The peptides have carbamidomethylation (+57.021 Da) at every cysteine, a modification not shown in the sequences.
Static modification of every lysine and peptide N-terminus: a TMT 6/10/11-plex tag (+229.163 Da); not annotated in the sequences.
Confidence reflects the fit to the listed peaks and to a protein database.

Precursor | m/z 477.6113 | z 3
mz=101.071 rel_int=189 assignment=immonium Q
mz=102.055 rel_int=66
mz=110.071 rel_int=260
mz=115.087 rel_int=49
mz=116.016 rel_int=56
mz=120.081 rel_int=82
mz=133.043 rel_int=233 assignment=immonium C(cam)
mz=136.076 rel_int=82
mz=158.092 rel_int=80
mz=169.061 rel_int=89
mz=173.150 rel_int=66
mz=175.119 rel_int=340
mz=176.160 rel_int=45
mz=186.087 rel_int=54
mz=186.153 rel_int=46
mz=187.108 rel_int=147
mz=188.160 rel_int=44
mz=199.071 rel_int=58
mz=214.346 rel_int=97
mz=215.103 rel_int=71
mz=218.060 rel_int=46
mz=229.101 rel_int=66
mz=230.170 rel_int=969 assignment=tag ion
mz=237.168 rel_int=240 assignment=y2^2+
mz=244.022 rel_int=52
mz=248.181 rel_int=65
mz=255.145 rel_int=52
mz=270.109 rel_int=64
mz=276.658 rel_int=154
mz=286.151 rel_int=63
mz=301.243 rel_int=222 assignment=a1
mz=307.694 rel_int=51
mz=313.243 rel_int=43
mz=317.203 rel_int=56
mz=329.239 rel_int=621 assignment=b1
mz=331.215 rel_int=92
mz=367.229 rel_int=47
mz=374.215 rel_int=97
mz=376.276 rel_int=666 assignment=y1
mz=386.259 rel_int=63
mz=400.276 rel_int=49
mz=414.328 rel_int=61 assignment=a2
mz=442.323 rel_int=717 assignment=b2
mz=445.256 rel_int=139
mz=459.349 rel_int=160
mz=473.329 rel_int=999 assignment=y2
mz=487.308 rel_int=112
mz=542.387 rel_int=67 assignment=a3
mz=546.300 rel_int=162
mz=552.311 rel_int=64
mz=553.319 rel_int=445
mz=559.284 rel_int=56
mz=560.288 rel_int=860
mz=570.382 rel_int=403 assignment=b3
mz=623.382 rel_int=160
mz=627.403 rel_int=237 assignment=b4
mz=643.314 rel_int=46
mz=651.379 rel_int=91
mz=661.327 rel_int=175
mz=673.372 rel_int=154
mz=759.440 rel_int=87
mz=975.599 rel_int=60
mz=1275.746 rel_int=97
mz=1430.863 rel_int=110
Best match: VIQGCGNPK - very high
Theoretical neutral mass: 1429.8117 Da
Explained intensity: 49%
Bond coverage: 6 of 8
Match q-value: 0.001
Neutral mass: 1429.812 Da
Stretches of unproven order: C5-N7

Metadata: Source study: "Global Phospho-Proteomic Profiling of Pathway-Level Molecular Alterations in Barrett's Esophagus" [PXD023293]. Material from Homo sapiens was analysed. Experimental condition: material: esophageal biopsy; multiplexed: Barrett's esophagus, paired adjacent normal and non-Barrett's control biopsies. The digestion used trypsin. The instrument used was Q Exactive HF-X. These are deconvoluted peaks, so an ion of higher charge, the precursor included, can appear at its 1+ m/z.